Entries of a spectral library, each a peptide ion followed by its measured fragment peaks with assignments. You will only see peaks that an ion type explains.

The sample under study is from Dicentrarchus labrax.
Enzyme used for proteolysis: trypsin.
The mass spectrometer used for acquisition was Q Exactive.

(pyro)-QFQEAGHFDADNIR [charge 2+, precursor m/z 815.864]
> pic 120.0810 / 0.146 [immonium F]
> pic 158.0924 / 0.064 [y(1)-NH3]
> pic 167.0928 / 0.120 [internal GH-CO]
> pic 175.1192 / 0.383 [y(1)]
> pic 195.0881 / 0.144 [internal GH]
> pic 231.1130 / 0.157 [a(2)]
> pic 258.1089 / 0.265 [internal QE]
> pic 259.1077 / 0.241 [b(2)]
> pic 266.1250 / 0.046 [internal AGH]
> pic 276.1343 / 0.114 [internal FQ]
> pic 288.2028 / 0.082 [y(2)]
> pic 329.1454 / 0.064 [internal QEA]
> pic 342.1566 / 0.058 [internal GHF]
> pic 359.1719 / 0.042 [a(3)]
> pic 387.1666 / 0.811 [b(3)]
> pic 402.2462 / 0.552 [y(3)]
> pic 494.2379 / 0.253 [y(8) 2+]
> pic 499.1828 / 0.046 [b(4)-NH3]
> pic 516.2094 / 0.301 [b(4)]
> pic 517.2728 / 0.101 [y(4)]
> pic 522.7477 / 0.131 [y(9) 2+]
> pic 558.2646 / 0.097 [y(10) 2+]
> pic 558.7670 / 0.099 [y(10) 2+ 13C]
> pic 587.2448 / 0.088 [b(5)]
> pic 588.3104 / 0.590 [y(5)]
> pic 678.2998 / 0.067 [y(12)-NH3 2+]
> pic 703.3367 / 0.501 [y(6)]
> pic 753.3311 / 0.203 [a(7)]
> pic 781.3263 / 0.225 [b(7)]
> pic 806.8572 / 0.068 [parent-H2O 2+]
> pic 807.3578 / 0.124 [parent-NH3 2+]
> pic 850.4053 / 1.000 [y(7)]
> pic 928.3949 / 0.074 [b(8)]
> pic 987.4662 / 0.342 [y(8)]
> pic 1025.4208 / 0.061 [b(9)-H2O]
> pic 1043.4236 / 0.128 [b(9)]
> pic 1044.4899 / 0.688 [y(9)]
> pic 1115.5262 / 0.423 [y(10)]
> pic 1229.4921 / 0.057 [b(11)]
> pic 1230.4868 / 0.078 [b(11) 13C]
> pic 1244.5670 / 0.126 [y(11)]
> pic 1343.5314 / 0.066 [b(12)]
Estimated confidence: almost certain

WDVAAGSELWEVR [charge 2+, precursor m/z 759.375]
> pic 159.0917 / 1.000 [immonium W]
> pic 175.1190 / 0.293 [y(1)]
> pic 274.1870 / 0.156 [y(2)]
> pic 286.1389 / 0.063 [internal DVA]
> pic 302.1134 / 0.475 [b(2)]
> pic 401.1811 / 0.148 [b(3)]
> pic 589.3098 / 0.082 [y(4)]
> pic 702.3904 / 0.126 [y(5)]
> pic 831.4335 / 0.072 [y(6)]
> pic 918.4658 / 0.093 [y(7)]
> pic 975.4889 / 0.405 [y(8)]
> pic 1046.5259 / 0.363 [y(9)]
> pic 1117.5636 / 0.318 [y(10)]
> pic 1216.6321 / 0.138 [y(11)]
> pic 1226.5452 / 0.099 [b(11)-H2O]
> pic 1331.6567 / 0.064 [y(12)]
Estimated confidence: almost certain

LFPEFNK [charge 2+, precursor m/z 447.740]
> pic 70.0658 / 0.365 [immonium P]
> pic 84.0451 / 0.041 [immonium E-H2O]
> pic 84.0814 / 0.129 [immonium K-NH3]
> pic 86.0970 / 1.000 [immonium L/I]
> pic 120.0809 / 0.972 [immonium F]
> pic 129.1022 / 0.224 [y(1)-H2O]
> pic 130.0862 / 0.068 [y(1)-NH3]
> pic 147.1126 / 0.140 [y(1)]
> pic 199.1077 / 0.100 [internal PE-CO]
> pic 227.1023 / 0.205 [internal PE]
> pic 233.1647 / 0.710 [a(2)]
> pic 244.1290 / 0.033 [y(2)-NH3]
> pic 261.1568 / 0.182 [b(2)]
> pic 317.6633 / 0.305 [y(5) 2+]
> pic 374.1698 / 0.076 [internal FPE]
> pic 391.1968 / 0.033 [y(6) 2+]
> pic 408.2238 / 0.207 [y(3)]
> pic 488.2140 / 0.030 [internal PEFN]
> pic 519.2542 / 0.028 [y(4)-H2O]
> pic 537.2656 / 0.082 [y(4)]
> pic 634.3181 / 0.272 [b(5)]
Estimated confidence: almost certain